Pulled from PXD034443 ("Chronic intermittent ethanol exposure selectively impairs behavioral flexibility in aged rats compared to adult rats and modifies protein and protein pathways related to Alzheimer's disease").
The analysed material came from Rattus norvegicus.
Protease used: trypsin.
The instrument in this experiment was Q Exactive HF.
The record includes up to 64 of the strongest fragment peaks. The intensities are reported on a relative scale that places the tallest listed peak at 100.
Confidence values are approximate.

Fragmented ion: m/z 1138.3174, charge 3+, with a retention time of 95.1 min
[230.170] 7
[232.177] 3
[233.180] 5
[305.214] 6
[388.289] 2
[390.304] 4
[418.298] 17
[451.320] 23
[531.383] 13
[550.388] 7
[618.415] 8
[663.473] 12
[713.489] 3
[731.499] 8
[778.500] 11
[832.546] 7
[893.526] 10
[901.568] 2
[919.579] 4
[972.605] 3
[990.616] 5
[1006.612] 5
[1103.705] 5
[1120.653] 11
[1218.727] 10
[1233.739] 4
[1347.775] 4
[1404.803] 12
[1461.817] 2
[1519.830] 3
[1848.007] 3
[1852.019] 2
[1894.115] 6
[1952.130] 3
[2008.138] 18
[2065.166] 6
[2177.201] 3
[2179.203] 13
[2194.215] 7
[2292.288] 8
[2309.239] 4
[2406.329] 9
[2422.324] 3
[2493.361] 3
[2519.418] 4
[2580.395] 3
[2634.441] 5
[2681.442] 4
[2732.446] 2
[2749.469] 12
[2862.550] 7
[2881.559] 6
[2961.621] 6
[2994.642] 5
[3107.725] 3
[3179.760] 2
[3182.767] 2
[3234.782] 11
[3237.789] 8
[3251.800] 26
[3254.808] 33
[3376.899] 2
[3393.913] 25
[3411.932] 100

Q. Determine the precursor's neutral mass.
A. 3411.930 Da, found by subtracting 1.00728 from the m/z and multiplying the difference by 3.

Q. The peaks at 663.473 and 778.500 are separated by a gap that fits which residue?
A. Observed 115.027, residue mass 115.027, matched to aspartate (D).

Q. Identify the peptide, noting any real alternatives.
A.
1) [+304.2071]-LISLTSALDENK[+304.2071]DGNINIDDLVK[+304.2071] (confident, 99%)

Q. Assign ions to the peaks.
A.
ion	m/z
intact tag	305.214
a1	390.304
b1	418.298
y1	451.320
b2	531.383
y2	550.388
b3	618.415
y3	663.473
b4-H2O	713.489
b4	731.499
y4	778.500
b5	832.546
y5	893.526
b6-H2O	901.568
b6	919.579
b7-H2O	972.605
b7	990.616
y6	1006.612
b8	1103.705
y7	1120.653
b9	1218.727
y8	1233.739
b10	1347.775
y10	1404.803
b11	1461.817
y11	1519.830
b12	1894.115
y12	1952.130
y14-H2O	2177.201
b20-H2O	2732.446